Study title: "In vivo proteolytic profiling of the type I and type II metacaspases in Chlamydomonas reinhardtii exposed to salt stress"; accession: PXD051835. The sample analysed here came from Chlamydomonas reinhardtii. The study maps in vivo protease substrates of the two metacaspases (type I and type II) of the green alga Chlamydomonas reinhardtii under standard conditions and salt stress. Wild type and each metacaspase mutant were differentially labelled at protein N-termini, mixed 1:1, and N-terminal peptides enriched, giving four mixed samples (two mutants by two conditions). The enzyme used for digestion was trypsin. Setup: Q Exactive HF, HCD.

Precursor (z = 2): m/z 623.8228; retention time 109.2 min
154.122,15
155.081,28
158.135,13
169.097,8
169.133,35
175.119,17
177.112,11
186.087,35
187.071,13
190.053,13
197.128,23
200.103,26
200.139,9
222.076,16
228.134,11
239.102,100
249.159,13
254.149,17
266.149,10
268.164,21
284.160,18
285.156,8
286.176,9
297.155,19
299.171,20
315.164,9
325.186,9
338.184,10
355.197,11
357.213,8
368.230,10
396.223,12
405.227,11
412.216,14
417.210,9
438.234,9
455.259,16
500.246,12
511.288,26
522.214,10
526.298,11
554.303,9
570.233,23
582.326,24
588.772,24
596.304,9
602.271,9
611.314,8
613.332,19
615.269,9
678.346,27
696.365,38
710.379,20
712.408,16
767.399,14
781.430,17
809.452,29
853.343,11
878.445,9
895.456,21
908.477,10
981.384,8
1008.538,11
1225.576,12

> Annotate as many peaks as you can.
ion	m/z
y2	239.10
b3	200.10
b4	297.16
b5	396.22
b8	611.31
b9	710.38
b10	781.43
b11	895.46
b12	1008.54
b11-NH3	878.45
a5	368.23
int AGV	228.13
int PVS-H2O	266.15
int APV	268.16
int PVS	284.16
int VAN	285.16
int ANL	299.17
int VSAG	315.16
int APVS	355.20
int PVSAG	412.22
int PVSAGV	511.29

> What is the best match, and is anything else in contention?
#1 GAAPVSAGVANLYG | 99%

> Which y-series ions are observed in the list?
y2.